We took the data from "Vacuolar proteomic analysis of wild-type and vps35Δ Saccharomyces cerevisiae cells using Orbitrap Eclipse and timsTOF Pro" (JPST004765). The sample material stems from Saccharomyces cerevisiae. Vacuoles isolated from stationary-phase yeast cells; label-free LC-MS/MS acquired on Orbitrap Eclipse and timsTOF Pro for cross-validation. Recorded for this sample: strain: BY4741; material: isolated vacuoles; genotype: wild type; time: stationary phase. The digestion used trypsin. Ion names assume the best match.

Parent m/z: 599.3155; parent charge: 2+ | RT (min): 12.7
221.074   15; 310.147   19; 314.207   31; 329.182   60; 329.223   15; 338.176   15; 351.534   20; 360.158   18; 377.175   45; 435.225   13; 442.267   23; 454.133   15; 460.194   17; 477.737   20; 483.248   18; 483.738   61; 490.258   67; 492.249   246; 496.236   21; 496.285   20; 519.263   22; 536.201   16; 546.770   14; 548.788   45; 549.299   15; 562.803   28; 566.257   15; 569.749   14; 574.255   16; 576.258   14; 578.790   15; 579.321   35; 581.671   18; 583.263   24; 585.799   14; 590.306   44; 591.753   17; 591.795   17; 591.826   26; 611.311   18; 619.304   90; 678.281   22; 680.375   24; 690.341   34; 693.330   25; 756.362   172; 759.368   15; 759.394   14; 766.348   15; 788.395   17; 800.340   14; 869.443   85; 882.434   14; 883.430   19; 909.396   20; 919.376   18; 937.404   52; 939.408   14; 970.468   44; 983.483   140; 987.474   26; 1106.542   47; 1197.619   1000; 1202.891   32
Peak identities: 377.175 -> y(3)+, 490.258 -> y(4)+, 619.304 -> y(5)+, 756.362 -> y(6)+, 869.443 -> y(7)+, 435.225 -> y(7)++, 983.483 -> y(8)+, 492.249 -> y(8)++, 548.788 -> y(9)++, 329.182 -> b(3)+, 442.267 -> b(4)+, 579.321 -> b(5)+, 360.158 -> y(3)-NH3+, 483.248 -> y(8)-H2O++, 483.738 -> y(8)-NH3++, 590.306 -> precursor-H2O++, 1197.619 -> precursor+
Assignment: TLNIHELSDR
ID confidence: very high
PTMs: none
Formula: C50H84N16O18
Calculated mass: 1196.6149 Da
Mass error: +1.2 ppm
Share of listed intensity explained: 69%
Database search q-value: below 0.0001
Source protein: Sphingosine-1-phosphate lyase (DPL1, Q05567)
Precursor neutral mass: 1196.616 Da